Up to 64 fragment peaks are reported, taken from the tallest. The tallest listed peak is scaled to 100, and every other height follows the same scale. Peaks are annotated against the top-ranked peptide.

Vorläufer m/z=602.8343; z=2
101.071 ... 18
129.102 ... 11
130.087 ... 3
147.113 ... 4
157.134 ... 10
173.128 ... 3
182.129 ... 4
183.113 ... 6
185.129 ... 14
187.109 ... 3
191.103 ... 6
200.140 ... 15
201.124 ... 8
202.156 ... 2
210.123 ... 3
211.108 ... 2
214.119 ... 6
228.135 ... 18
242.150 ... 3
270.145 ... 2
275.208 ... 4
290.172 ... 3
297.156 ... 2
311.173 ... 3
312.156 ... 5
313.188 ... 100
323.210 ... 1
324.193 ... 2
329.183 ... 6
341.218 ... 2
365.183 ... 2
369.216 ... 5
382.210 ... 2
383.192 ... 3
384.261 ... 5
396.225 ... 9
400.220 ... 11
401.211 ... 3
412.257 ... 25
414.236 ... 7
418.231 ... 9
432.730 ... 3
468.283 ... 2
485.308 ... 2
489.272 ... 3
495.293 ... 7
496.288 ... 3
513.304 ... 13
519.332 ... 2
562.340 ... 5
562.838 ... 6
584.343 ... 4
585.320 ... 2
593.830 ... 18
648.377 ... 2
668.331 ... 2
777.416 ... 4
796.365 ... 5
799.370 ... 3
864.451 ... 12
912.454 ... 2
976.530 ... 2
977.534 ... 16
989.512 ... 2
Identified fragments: 147.113 is y1 | 275.208 is y2 | 519.332 is y4 | 648.377 is y5 | 777.416 is y6 | 864.451 is y7 | 432.730 is y7^2 | 977.534 is y8 | 489.272 is y8^2 | 228.135 is b2 | 341.218 is b3 | 129.102 is y1-H2O | 130.087 is y1-NH3 | 210.123 is b2-H2O | 211.108 is b2-NH3 | 323.210 is b3-H2O | 324.193 is b3-NH3 | 668.331 is b6-H2O | 799.370 is b7-H2O | 912.454 is b8-H2O | 101.071 is a1 | 200.140 is a2 | 593.830 is parent-H2O^2
Putative IDs: {"QVLSEEMIKK": "99%"}
PTMs: none
Molecular formula: C52H93N13O17S
Precursor error: +0.6 ppm
Intensity explained: 32%
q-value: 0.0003
Protein's organism: Methanococcus maripaludis
Observed mass: 1203.654 Da

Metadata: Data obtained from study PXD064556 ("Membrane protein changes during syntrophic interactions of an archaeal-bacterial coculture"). Species listed for the study: Nitratidesulfovibrio vulgaris str. Hildenborough and Methanococcus maripaludis S2. Conditions of this sample: treatment: monoculture; material: whole cells; medium: CCMA medium, anaerobic, 37 °C; time: stationary phase. Protease used: trypsin. These are HCD spectra acquired on Orbitrap Exploris 480.